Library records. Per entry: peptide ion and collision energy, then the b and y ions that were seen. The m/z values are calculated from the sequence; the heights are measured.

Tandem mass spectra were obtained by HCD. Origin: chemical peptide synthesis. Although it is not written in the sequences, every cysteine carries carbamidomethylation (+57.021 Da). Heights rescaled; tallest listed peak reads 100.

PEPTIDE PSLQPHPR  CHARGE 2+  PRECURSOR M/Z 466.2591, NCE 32
175.119 23 y1
185.092 23 b2
272.172 29 y2
298.176 6 b3
409.231 7 y3
426.235 9 b4
506.283 100 y4
634.342 23 y5
747.426 10 y6
834.458 30 y7

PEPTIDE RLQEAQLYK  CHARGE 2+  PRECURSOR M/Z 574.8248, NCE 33
147.113 44 y1
264.150 2 b4^2+
270.192 1 b2
299.669 15 b5^2+
310.176 56 y2
363.698 11 b6^2+
398.251 5 b3
420.240 4 b7^2+
423.260 11 y3
501.772 1 b8^2+
527.294 23 b4
551.319 2 y4
598.331 30 b5
622.356 5 y5
726.389 100 b6
751.398 1 y6
839.473 96 b7
879.457 1 y7
992.541 3 y8
1002.537 40 b8

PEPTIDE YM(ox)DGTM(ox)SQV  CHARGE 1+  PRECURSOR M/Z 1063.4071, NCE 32
246.145 44 y2
311.106 100 b2
333.177 27 y3
426.133 58 b3
480.212 57 y4
483.154 22 b4
581.260 27 y5
584.202 57 b5
731.237 57 b6
753.308 40 y7
900.344 30 y8
946.328 28 b8

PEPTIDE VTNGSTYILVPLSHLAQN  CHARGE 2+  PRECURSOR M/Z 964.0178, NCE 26
201.123 2 b2
261.119 4 y2
315.166 1 b3
332.156 1 y3
372.188 3 b4
445.241 1 y4
459.220 3 b5
560.267 1 b6
582.299 5 y5
669.331 5 y6
684.388 1 y12^2+
723.331 5 b7
782.416 2 y7
836.415 8 b8
879.468 100 y8
897.991 1 b17^2+
914.484 2 y17^2+
949.499 14 b9
978.537 27 y9
1048.567 10 b10
1091.621 30 y10
1204.705 14 y11
1367.768 10 y12
1468.816 6 y13
1555.848 2 y14
1595.879 2 b15
1612.869 2 y15
1666.916 4 b16
1726.912 1 y16

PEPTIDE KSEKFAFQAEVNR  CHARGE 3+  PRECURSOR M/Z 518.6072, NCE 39
173.092 4 b3^2+
175.119 31 y1
216.134 3 b2
259.140 1 y4^2+
289.162 17 y2
294.659 1 y5^2+
310.674 1 b5^2+
345.177 12 b3
388.230 45 y3
419.727 4 b7^2+
473.272 7 b4
517.273 44 y4
519.274 3 b9^2+
588.310 100 y5
605.322 4 y10^2+
620.340 4 b5
691.377 6 b6
713.360 2 y12^2+
716.369 34 y6
838.446 3 b7
863.437 16 y7
934.474 17 y8
966.504 1 b8
1081.542 13 y9
1209.637 1 y10

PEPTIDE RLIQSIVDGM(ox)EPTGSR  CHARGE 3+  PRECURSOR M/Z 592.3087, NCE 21
175.119 5 y1
256.171 1 b4^2+
259.140 25 y5^2+
262.151 2 y2
270.192 1 b2
299.687 8 b5^2+
319.172 9 y3
323.661 2 y6^2+
356.229 20 b6^2+
383.277 7 b3
397.179 8 y7^2+
405.763 16 b7^2+
420.220 5 y4
425.690 11 y8^2+
483.203 20 y9^2+
491.788 16 b9^2+
511.335 14 b4
517.273 100 y5
532.737 26 y10^2+
565.305 69 b10^2+
598.367 42 b5
629.827 21 b11^2+
646.315 32 y6
711.451 76 b6
728.877 1 b13^2+
793.351 10 y7
810.520 38 b7
850.372 22 y8
925.547 15 b8
965.399 51 y9
982.568 15 b9
1064.468 23 y10
1129.603 5 b10
1258.646 8 b11

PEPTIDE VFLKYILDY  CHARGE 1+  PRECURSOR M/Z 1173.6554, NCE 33
182.081 1 y1
247.144 80 b2
297.108 2 y2
360.228 37 b3
488.323 25 b4
651.386 100 b5
764.471 57 b6
814.435 12 y6
877.555 16 b7
927.519 3 y7
992.582 11 b8

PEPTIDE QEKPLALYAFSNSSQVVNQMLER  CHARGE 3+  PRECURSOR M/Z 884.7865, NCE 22
175.119 43 y1
304.162 44 y2
417.246 31 y3
507.785 27 b9^2+
548.286 38 y4
645.827 16 y11^2+
676.345 20 y5
725.372 21 b13^2+
746.365 24 y13^2+
768.888 20 b14^2+
790.388 100 y6
819.899 17 y14^2+
832.918 36 b15^2+
855.417 16 y15^2+
882.452 45 b16^2+
889.456 100 y7
931.986 51 b17^2+
988.524 48 y8
1053.037 25 b19^2+
1116.583 36 y9
1118.557 33 b20^2+
1175.099 32 b21^2+
1203.615 30 y10
1290.647 16 y11

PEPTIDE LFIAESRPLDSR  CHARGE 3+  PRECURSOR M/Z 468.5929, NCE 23
175.119 1 y1
261.160 25 b2
262.151 13 y2
374.244 2 b3
409.232 1 b7^2+
415.728 5 y7^2+
480.249 7 y8^2+
515.767 38 y9^2+
572.309 100 y10^2+
574.324 1 b5
587.315 2 y5
645.844 25 y11^2+
1030.528 1 y9

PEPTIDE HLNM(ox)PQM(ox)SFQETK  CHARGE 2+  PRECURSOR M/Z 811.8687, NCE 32
147.113 15 y1
248.160 41 y2
251.150 100 b2
365.193 18 b3
377.203 11 y3
442.691 1 b7^2+
486.207 2 b8^2+
505.262 10 y4
512.229 32 b4
556.258 3 y9^2+
559.742 2 b9^2+
609.281 2 b5
629.776 2 y10^2+
652.330 13 y5
737.340 12 b6
739.362 24 y6
884.375 6 b7
886.398 5 y7
971.407 2 b8
1111.509 38 y9
1118.476 11 b9
1246.534 6 b10
1258.544 5 y10
1372.587 18 y11
1375.577 6 b11
1485.671 2 y12

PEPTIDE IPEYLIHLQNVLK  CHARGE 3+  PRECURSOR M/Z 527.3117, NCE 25
147.113 3 y1
211.144 4 b2
260.197 2 y2
340.187 1 b3
357.729 1 y6^2+
359.265 1 y3
426.259 2 y7^2+
433.742 2 b7^2+
473.308 1 y4
482.801 2 y8^2+
490.284 15 b8^2+
503.250 3 b4
539.343 2 y9^2+
554.313 1 b9^2+
601.367 3 y5
611.335 3 b10^2+
616.334 3 b5
620.874 11 y10^2+
660.869 4 b11^2+
685.396 23 y11^2+
714.451 5 y6
717.411 1 b12^2+
729.418 1 b6
733.922 100 y12^2+
851.510 6 y7
866.477 1 b7
964.594 2 y8
1077.678 1 y9
1240.741 1 y10
1320.731 1 b11

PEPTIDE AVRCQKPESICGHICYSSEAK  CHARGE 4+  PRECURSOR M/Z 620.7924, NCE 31
147.113 58 y1
171.113 32 b2
218.150 100 y2
327.214 8 b3
372.203 18 b6^2+
420.729 21 b7^2+
434.225 8 y4
485.250 20 b8^2+
487.245 12 b4
508.578 49 b13^3+
521.257 27 y5
528.766 7 b9^2+
579.924 70 y15^3+
599.617 61 b15^3+
615.303 80 b5
653.971 24 b16^3+
656.276 14 y11^2+
665.324 11 b11^2+
682.982 14 b17^3+
684.320 31 y6
693.834 21 b12^2+
743.398 76 b6
755.007 24 b19^3+
756.334 56 y13^2+
762.364 66 b13^2+
770.686 11 y19^3+
818.906 17 b14^2+
820.856 17 y14^2+
844.351 69 y7
869.382 86 y15^2+
957.435 24 y8

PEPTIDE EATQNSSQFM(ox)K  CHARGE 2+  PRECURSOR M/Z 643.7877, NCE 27
147.113 23 y1
201.087 22 b2
294.148 30 y2
302.135 10 b3
429.195 1 y7^2+
430.193 6 b4
441.217 39 y3
493.224 14 y8^2+
543.748 54 y9^2+
569.275 15 y4
579.266 4 y10^2+
631.268 3 b6
656.307 43 y5
718.300 1 b7
743.339 66 y6
846.359 2 b8
857.382 100 y7
985.441 24 y8
993.427 1 b9
1086.488 18 y9
1140.463 2 b10
1157.526 1 y10